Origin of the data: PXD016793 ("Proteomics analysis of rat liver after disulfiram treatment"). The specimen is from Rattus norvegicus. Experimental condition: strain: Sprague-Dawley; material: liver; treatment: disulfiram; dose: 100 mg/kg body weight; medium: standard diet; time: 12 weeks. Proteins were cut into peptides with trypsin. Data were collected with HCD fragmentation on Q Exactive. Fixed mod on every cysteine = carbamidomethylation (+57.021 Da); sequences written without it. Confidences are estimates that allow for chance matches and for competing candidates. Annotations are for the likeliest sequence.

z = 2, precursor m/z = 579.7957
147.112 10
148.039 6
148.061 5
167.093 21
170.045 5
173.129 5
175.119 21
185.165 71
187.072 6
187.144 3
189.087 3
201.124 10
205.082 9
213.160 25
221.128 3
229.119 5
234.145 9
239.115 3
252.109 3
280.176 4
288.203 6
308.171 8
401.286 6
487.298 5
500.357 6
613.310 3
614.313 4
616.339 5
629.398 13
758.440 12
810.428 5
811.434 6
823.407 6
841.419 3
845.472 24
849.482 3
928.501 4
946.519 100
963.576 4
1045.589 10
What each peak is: 148.061 = y(1); 185.165 = a(2); 187.072 = y(2)-H2O; 205.082 = y(2); 213.160 = b(2); 823.407 = b(7)-H2O; 841.419 = b(7)
Top hit: VIHNEFTLGE
Assignment confidence: 75%
Other possibilities: none